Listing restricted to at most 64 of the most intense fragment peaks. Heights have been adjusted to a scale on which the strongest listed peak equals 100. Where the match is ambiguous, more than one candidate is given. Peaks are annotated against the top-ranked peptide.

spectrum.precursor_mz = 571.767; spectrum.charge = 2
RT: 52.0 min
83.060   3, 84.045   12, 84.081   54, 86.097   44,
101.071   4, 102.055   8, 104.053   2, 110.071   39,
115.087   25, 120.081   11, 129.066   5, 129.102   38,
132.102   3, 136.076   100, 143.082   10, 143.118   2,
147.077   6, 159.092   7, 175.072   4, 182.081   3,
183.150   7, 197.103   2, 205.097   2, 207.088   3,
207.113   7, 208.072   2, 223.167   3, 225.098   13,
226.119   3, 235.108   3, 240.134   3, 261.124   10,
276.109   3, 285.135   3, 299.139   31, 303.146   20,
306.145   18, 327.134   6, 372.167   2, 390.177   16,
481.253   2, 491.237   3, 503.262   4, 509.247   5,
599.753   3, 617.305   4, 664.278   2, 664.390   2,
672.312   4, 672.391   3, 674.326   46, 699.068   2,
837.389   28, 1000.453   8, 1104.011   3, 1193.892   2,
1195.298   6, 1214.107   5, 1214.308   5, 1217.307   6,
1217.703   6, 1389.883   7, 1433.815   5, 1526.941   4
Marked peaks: 303.15 -> y2 +HF; 390.18 -> y3 +S; 503.26 -> y4 +I; 617.31 -> y5 +N; 674.33 -> y6 +G; 837.39 -> y7 +Y; 1000.45 -> y8 +Y; 143.08 -> b2 +AA; 306.15 -> b3 +Y; 285.14 -> y2-H2O; 372.17 -> y3-H2O; 115.09 -> a2; 197.10 -> internal-SH-CO; 207.09 -> internal-SH-H2O; 207.11 -> internal-AY-CO; 225.10 -> internal-SH; 235.11 -> internal-AY; 299.14 -> internal-YY-CO; 327.13 -> internal-YY; 86.10 -> immonium L/I; 110.07 -> immonium H; 120.08 -> immonium F; 136.08 -> immonium Y
Possible sequences: {"AAYYGNISHF": 0.99}
Formula: C54H71N13O15 | Intensity explained: 63% | Backbone bonds with an ion: 7 of 9 | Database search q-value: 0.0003 | Protein match: Histone-lysine N-methyltransferase SUV39H1 (SUV39H1, O43463) | Species: Homo sapiens | Residues the ladder does not order: H9-F10

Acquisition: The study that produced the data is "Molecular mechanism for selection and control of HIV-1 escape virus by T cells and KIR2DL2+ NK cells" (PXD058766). Species listed for the study: Homo sapiens and Human immunodeficiency virus 1. The sample: strain: CD4.221-C*12:02; material: B lymphoblastoid cells; treatment: HIV-1 NL4-3 PolV472A infection; genotype: virus Pol V472A mutant; time: 3 days post infection; extract: HLA class I peptides (W6/32 immunoprecipitation); fraction: even fraction pool. Sample preparation did not include digestion with a protease. Analysis was carried out on Q Exactive HF.